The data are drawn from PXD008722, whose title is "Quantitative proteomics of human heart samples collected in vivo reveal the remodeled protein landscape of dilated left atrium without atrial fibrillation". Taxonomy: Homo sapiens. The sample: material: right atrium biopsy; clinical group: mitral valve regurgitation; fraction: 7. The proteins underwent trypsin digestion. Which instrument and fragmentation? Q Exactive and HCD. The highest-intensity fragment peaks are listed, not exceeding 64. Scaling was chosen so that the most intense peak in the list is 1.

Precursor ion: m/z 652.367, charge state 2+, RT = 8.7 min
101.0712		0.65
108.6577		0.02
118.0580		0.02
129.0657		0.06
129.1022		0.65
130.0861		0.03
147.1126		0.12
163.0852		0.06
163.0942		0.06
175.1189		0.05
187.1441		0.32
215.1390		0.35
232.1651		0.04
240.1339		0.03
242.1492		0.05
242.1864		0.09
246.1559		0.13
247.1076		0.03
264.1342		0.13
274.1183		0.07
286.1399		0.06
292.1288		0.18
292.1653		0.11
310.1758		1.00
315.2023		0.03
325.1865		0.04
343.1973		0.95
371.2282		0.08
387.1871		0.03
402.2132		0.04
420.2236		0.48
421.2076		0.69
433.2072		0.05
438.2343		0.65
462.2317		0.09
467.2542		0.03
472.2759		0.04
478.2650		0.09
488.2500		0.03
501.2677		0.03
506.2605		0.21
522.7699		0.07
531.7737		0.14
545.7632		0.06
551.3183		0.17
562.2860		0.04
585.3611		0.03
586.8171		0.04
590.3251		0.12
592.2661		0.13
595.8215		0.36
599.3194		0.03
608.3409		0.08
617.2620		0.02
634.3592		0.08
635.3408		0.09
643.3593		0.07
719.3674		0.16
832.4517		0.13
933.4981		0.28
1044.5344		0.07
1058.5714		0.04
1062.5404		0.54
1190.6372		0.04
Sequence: IKETLEKSEAR, high
Protein match: Myosin-6 (MYH6, P13533)
Position in protein: 861-871
Species: Homo sapiens
Neutral mass: 1302.719 Da
Stretches of unproven order: S8-E9
Labelled peaks:
175.1189: y1
242.1864: b2
246.1559: y2
371.2282: b3
462.2317: y4
467.2542: y8++
472.2759: b4
522.7699: y9-H2O++
531.7737: y9++
585.3611: b5
586.8171: y10-H2O++
590.3251: y5
595.8215: y10++
643.3593: precursor-H2O++
719.3674: y6
832.4517: y7
933.4981: y8
1044.5344: y9-H2O
1058.5714: b9
1062.5404: y9
1190.6372: y10